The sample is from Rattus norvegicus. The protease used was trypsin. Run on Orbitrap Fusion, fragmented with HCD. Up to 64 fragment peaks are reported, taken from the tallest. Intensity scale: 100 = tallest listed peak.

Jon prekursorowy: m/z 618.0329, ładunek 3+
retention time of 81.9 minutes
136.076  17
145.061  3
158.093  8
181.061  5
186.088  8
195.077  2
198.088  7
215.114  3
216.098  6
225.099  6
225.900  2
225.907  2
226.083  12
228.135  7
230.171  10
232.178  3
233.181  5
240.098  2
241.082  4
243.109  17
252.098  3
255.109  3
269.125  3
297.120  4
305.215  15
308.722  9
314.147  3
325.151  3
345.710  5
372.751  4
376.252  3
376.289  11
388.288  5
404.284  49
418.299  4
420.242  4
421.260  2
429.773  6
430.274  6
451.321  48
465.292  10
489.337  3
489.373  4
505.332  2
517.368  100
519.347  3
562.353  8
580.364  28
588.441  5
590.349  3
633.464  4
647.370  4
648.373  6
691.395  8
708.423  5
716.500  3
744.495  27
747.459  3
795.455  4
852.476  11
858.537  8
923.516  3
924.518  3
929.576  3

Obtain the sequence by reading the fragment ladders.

With a charge of 3+, the precursor at m/z 618.0329 amounts to 1851.077 Da as a neutral molecule.

y ions read from the C-terminal end; the starting point is water plus a proton (19.018):
y1 451.321: +432.303 = K(+304.21)
y2 580.364: +129.043 = E
y3 708.423: +128.059 = Q
y4 795.455: +87.032 = S
y5 852.476: +57.021 = G
y6 923.516: +71.040 = A
The gap from the last y ion to the whole peptide (MH+) is 928.57, which corresponds to a gap, left open

The b series goes from the N-terminus, and its starting value is a proton (1.007):
b1 404.284: +403.277 = V with the terminal +304.21
b2 517.368: +113.084 = L/I
b4 744.495: +227.127 = a gap that may be A + R, or L/I + N, or Q + V (this step gives no order)
b5 858.537: +114.042 = N
b6 929.576: +71.039 = A

From these steps alone: [+304.2071]-VL{227.127}NAAGSQEK[+304.2071]. L is written for L/I.

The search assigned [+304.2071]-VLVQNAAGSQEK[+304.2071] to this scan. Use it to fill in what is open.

227.127 = VQ (calculated 227.127)
The whole peptide comes to 1851.071 Da, against 1851.077 measured.

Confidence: confident, 99%
Peaks accounted for: y1 +K[+304.2071] (451.321), y2 +E (580.364), y3 +Q (708.423), y4 +S (795.455), y5 +G (852.476), y6 +A (923.516), b1 +[+304.2071]-V (404.284), b2 +L (517.368), b4 +VQ (744.495), b5 +N (858.537), b6 +A (929.576), y2-H2O (562.353), y3-NH3 (691.395), y3-H2O²⁺ (345.710), a1 (376.289), a2 (489.373), a3 (588.441), a4 (716.500), internal-GS (145.061), internal-NA-CO (158.093), internal-NA (186.088), internal-SQ-H2O (198.088), internal-QN-CO (215.114), internal-SQ (216.098), internal-VQ (228.135), internal-QN (243.109), internal-QNA (314.147), tag ion (305.215), y6+i (924.518)